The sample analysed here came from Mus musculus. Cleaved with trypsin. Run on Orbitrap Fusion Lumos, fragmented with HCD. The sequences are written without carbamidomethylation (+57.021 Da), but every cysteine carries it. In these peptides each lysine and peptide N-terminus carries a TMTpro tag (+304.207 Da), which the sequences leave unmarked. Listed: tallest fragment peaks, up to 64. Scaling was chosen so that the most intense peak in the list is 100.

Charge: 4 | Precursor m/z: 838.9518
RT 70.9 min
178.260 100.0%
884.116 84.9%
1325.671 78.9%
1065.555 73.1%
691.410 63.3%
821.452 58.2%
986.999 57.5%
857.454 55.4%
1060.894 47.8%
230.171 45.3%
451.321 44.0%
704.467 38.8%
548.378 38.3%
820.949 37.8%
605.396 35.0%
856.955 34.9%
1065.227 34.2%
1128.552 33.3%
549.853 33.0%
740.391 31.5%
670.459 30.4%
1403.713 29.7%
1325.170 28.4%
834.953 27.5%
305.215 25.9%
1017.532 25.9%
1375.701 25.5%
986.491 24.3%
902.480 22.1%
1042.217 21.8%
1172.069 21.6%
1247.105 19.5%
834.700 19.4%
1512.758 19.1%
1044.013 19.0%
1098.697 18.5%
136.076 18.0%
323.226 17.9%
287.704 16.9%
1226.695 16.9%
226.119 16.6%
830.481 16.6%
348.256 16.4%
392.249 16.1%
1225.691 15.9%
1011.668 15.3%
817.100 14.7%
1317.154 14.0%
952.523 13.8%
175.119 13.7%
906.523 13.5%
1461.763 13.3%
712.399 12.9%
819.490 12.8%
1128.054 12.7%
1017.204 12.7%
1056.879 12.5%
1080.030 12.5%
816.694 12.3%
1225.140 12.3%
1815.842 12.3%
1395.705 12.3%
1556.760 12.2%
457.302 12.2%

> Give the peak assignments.
451.321 [y1]; 548.378 [y2]; 605.396 [y3]; 704.467 [y4]; 819.490 [y5]; 906.523 [y6]; 856.955 [y12^2]; 986.491 [y15^2]; 1044.013 [y16^2]; 1128.054 [y18^2]; 287.704 [b2^2]; 1011.668 [b6]; 1098.697 [b7]; 549.853 [b7^2]; 691.410 [b10^2]; 820.949 [b13^2]; 902.480 [b14^2]; 740.391 [b17^3]; 1325.170 [b21^2]; 670.459 [b3-NH3]; 834.700 [prec-NH3^4]; 136.076 [Imm-Y]; 305.215 [cleaved tag]; 821.452 [b13^2 13C]; 834.953 [prec-NH3^4 13C]; 857.454 [y12^2 13C]; 1128.552 [y18^2 13C]; 1325.671 [b21^2 13C]

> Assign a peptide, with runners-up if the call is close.
  LRLPQVSPADSGDYVCRVESDVGPK, very high